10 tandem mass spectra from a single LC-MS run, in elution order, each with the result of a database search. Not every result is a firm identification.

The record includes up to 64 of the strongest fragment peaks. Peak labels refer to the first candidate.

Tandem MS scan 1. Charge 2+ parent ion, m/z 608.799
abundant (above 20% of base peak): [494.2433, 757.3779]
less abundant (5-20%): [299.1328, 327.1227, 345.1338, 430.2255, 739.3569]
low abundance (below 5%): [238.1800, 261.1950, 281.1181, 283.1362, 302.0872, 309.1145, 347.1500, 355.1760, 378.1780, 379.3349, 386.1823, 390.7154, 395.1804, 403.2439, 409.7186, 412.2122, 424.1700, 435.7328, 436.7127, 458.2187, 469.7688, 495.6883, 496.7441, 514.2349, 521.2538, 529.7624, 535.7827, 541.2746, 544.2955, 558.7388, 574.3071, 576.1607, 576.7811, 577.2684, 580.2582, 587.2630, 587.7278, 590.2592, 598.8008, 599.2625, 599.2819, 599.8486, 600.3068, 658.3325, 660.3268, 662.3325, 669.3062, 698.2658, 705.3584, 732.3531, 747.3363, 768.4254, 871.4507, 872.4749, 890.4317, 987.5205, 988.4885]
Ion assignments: none
Best hit: unknown

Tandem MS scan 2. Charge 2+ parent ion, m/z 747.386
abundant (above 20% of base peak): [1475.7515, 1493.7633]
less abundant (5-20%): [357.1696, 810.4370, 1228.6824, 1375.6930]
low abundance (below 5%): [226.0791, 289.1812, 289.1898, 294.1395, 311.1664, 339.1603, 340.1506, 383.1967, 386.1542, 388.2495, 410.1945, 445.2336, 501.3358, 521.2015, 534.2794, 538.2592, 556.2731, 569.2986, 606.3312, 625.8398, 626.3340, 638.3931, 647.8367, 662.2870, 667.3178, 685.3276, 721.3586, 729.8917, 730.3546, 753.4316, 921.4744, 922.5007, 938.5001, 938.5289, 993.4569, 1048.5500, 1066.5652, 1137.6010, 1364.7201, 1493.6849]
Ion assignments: 289.19 is y3 +AAK; 388.25 is y4 +V; 501.34 is y5 +I; 638.39 is y6 +H; 753.43 is y7 +D; 810.44 is y8 +G; 938.50 is y9 +Q; 1066.57 is y10 +Q; 1137.60 is y11 +A; 569.30 is y11 2+; 625.84 is y12 2+ +L; 1364.72 is y13 +N; 357.17 is b3 +ENL; 556.27 is b5 +AQ; 993.46 is b9; 921.47 is y9-NH3; 1048.55 is y10-H2O; 226.08 is b2-H2O; 339.16 is b3-H2O; 340.15 is b3-NH3; 410.19 is b4-H2O; 538.26 is b5-H2O; 667.32 is b6-NH3; 1493.76 is precursor
Best hit: ENLAQQGDHIVAAK (prob. 0.99)
Molecular formula: C63H104N20O22; Intensity explained: 71%; Termini: one end was not made by the enzyme; Stretches of unproven order: A12-K14

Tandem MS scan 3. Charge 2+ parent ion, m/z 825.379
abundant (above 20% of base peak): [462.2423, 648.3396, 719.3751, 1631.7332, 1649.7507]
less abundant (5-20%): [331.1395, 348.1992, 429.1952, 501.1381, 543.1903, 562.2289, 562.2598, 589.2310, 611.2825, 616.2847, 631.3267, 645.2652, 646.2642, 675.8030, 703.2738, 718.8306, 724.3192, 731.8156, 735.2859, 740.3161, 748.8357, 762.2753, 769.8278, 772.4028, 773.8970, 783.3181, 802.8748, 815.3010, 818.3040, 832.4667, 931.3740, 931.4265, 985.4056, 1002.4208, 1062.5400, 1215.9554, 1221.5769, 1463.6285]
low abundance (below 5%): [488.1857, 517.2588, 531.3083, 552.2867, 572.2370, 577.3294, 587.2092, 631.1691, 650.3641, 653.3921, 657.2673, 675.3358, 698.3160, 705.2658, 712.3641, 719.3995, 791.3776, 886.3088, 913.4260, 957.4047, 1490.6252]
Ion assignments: 648.34 is y6; 719.38 is y7 +A; 832.47 is y8 +L; 1221.58 is y11 +C[+57.0215]ND; 611.28 is y11 2+; 675.80 is y12 2+ +E; 740.32 is y13 2+ +E; 429.20 is b4; 589.23 is b5 +C[+57.0215]; 703.27 is b6 +N; 818.30 is b7 +D; 931.37 is b8 +L; 1002.42 is b9 +A; 1463.63 is b13; 631.33 is y6-NH3; 731.82 is y13-NH3 2+; 985.41 is b9-NH3; 1649.75 is precursor; 348.20 is int. PLH; 462.24 is int. PLHN
Best hit: AVEEC[+57.0215]NDLAPLHNPA (prob. 0.99)
Molecular formula: C69H108N20O25S; Intensity explained: 61%; Termini: one end was not made by the enzyme; Stretches of unproven order: A1-V2, P10-N13, P14-A15

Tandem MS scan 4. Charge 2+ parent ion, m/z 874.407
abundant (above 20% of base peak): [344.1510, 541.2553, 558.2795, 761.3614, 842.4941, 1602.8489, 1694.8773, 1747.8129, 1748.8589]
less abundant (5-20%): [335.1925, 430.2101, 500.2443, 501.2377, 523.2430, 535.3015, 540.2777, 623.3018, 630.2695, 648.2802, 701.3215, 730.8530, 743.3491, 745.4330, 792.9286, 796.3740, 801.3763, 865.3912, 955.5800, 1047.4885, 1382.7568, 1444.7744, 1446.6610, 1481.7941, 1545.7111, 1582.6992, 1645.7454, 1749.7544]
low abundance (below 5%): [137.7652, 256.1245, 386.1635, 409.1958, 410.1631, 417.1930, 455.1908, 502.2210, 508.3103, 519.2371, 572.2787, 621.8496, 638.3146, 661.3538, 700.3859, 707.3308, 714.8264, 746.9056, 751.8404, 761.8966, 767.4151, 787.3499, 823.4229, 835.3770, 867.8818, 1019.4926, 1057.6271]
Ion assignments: none
Best hit: not identified

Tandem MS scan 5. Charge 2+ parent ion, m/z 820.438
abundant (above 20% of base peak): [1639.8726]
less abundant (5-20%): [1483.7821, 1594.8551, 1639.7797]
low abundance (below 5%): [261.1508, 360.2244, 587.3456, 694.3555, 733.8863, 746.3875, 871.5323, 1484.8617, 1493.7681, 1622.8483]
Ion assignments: 261.15 is y2 +NK; 360.22 is y3 +V; 587.35 is y5 +VQ; 871.53 is y8 +KGV; 1483.78 is y13; 1493.77 is b13; 733.89 is y13-NH3 2+; 1639.87 is precursor
Best hit: [+57.0215]-VPWVDDKGVVQVNK (prob. 0.40); alternatively something else (prob. 0.60)

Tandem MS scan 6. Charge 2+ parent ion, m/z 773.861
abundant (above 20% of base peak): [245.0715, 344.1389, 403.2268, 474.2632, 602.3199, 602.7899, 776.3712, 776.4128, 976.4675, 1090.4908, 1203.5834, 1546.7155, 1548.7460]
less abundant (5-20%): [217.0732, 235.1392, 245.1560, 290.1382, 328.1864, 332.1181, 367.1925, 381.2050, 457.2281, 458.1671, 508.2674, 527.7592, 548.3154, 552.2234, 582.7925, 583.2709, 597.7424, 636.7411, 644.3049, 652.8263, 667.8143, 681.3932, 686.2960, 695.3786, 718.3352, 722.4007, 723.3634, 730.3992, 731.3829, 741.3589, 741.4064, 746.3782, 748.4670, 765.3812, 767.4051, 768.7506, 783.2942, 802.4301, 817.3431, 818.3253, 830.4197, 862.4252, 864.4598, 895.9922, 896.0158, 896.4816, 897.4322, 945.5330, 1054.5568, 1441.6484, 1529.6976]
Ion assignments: 403.23 is y3 +LDR; 474.26 is y4 +A; 602.32 is y5 +Q; 1090.49 is y9; 1203.58 is y10 +I; 344.14 is b3 +DEV; 457.23 is b4 +I; 686.30 is b6 +DN; 817.34 is b7 +M; 1546.72 is precursor; 328.19 is int. VID
Best hit: DEVIDNMQQALDR (prob. 0.99)
Molecular formula: C62H103N19O25S; Intensity explained: 36%; Termini: one end was not made by the enzyme; Stretches of unproven order: D1-V3, D5-N6, L11-R13

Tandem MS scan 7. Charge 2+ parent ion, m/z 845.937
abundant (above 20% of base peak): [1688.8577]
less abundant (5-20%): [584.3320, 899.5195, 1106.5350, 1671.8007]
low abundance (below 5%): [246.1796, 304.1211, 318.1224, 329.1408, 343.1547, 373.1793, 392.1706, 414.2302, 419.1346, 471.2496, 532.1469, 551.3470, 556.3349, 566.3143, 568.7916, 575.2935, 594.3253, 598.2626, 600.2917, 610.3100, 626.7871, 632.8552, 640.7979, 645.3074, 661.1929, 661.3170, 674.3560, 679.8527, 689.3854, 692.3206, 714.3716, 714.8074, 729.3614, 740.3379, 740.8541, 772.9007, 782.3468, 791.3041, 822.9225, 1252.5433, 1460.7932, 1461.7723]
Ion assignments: 246.18 is y2 +VK; 782.35 is y6; 1106.54 is y9 +PNL; 610.31 is y10 2+ +L; 674.36 is y11 2+ +K; 1460.79 is y12 +L; 343.15 is b3 +NDL; 471.25 is b4 +K; 584.33 is b5 +L; 566.31 is b5-H2O
Best hit: NDLKLPNLEDYEVK isolated at M+1 (prob. 0.85); alternatively something else (prob. 0.15)
Molecular formula: C75H120N18O26; Intensity explained: 15%; Stretches of unproven order: N1-D2, P6-L8, E9-E12, V13-K14

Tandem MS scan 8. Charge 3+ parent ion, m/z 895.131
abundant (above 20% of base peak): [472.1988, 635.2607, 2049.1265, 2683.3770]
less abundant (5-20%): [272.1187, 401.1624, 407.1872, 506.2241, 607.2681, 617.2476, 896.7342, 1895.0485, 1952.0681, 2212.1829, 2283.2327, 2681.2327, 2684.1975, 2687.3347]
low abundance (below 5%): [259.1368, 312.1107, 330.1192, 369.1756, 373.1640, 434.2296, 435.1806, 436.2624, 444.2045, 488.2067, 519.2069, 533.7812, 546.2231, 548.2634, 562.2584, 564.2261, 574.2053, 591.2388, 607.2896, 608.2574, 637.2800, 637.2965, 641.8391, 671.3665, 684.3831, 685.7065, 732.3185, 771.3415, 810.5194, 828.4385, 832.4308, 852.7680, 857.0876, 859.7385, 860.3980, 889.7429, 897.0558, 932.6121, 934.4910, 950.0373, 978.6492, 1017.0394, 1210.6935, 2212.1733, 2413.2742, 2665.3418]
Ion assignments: 1895.05 is y17; 1952.07 is y18 +G; 2049.13 is y19 +P; 2212.18 is y20 +Y; 2283.23 is y21 +A; 828.44 is y23 3+ +AE; 272.12 is b3 +AEA; 401.16 is b4 +E; 472.20 is b5 +A; 635.26 is b6 +Y; 732.32 is b7 +P; 617.25 is b6-H2O; 771.34 is b8-H2O; 444.20 is a5; 607.27 is a6; 2683.38 is precursor; 436.26 is int. HGIK
Best hit: AEAEAYPGPSLIIAYAPC[+57.0215]INHGIKK (prob. 0.90)
Molecular formula: C122H191N31O35S; Intensity explained: 70%; Termini: one end was not made by the enzyme; Stretches of unproven order: A1-E2, P9-K25

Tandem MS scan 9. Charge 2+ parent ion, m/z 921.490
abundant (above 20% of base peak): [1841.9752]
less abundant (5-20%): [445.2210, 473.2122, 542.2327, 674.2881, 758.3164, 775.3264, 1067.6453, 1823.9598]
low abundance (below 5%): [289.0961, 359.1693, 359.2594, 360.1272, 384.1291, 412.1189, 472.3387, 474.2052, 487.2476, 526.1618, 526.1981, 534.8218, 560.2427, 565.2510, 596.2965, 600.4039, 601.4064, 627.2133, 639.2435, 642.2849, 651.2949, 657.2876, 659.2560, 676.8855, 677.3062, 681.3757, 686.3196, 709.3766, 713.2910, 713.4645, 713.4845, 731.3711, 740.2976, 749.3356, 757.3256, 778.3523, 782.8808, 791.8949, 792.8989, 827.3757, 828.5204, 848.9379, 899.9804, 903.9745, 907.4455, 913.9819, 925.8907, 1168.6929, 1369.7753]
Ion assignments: 359.26 is y3 +VIK; 472.34 is y4 +I; 600.40 is y6 +GA; 713.48 is y7 +L; 828.52 is y8 +D; 1067.65 is y11 +PAA; 1168.69 is y12 +T; 1369.78 is y14 +SN; 289.10 is b3 +[+43.0058]-MGG; 360.13 is b4 +A; 473.21 is b5 +L; 560.24 is b6 +S; 674.29 is b7 +N; 775.33 is b8 +T; 676.89 is y14-NH3 2+; 542.23 is b6-H2O; 757.33 is b8-H2O; 758.32 is b8-NH3; 445.22 is a5; 1841.98 is precursor
Best hit: [+43.0058]-MGGALSNTPAADLGAIVIK (prob. 0.80); alternatively something else (prob. 0.20)

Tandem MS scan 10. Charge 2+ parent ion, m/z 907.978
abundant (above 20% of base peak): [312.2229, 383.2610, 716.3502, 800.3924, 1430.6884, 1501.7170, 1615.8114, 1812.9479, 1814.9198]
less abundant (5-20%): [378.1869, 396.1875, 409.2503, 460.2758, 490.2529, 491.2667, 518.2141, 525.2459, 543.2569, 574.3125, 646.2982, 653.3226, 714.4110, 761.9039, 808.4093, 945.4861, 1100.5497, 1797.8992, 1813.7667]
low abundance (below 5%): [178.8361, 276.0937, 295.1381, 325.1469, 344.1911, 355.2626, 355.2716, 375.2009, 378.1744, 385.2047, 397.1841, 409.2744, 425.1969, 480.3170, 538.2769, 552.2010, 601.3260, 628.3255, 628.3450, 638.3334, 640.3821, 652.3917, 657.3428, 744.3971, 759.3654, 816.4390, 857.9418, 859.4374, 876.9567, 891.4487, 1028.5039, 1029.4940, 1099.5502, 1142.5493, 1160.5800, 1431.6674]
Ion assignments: 490.25 is y5; 653.32 is y6 +Y; 800.39 is y7 +F; 1028.50 is y9 +DI; 1099.55 is y10 +A; 1430.69 is y13 +PSF; 1501.72 is y14 +A; 312.22 is b3 +VVI; 383.26 is b4 +A; 480.32 is b5 +P; 714.41 is b7 +SF; 355.27 is a4; 1812.95 is precursor; 1100.55 is y10 isotope
Best hit: VVIAPSFADIFYGNTAK isolated at M+2 (prob. 0.99)
Molecular formula: C86H129N19O24; Intensity explained: 51%; Stretches of unproven order: V1-I3, S6-F7, D9-I10, G13-K17

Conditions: For digestion, trypsin was used.